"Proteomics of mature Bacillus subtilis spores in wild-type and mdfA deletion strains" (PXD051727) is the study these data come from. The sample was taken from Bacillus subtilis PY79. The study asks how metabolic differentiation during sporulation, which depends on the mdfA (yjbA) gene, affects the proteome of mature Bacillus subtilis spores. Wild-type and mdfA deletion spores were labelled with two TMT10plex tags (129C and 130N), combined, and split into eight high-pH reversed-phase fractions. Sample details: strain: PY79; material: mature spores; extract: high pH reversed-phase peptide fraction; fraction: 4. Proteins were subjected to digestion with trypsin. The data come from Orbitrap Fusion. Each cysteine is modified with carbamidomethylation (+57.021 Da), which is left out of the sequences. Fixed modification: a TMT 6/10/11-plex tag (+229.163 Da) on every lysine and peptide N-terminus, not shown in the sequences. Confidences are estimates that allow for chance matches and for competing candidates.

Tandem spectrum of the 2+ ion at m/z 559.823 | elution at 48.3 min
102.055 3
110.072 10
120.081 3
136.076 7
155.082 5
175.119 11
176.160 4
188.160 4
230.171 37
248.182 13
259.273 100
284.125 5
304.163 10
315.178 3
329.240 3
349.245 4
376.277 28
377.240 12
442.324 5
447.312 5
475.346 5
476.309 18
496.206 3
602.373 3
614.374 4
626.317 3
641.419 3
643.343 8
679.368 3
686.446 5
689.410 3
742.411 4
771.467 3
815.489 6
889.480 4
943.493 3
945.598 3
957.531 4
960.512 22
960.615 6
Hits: {"FVPIEER": 0.99}
Formula: C49[13C]4H84N11[15N]O14
Intensity explained: 32%
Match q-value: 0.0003
Source protein: Citrate synthase 2 (citZ, P39120)
Taxon: Bacillus subtilis
Neutral mass: 1117.631 Da
Order taken from the database: P3-I4
Annotated peaks: {"175.119": "y1", "304.163": "y2", "643.343": "y5", "742.411": "y6", "377.240": "b1", "476.309": "b2", "686.446": "b4", "815.489": "b5", "626.317": "y5-NH3", "349.245": "a1", "102.055": "Imm-E", "120.081": "Imm-F", "230.171": "cleaved tag"}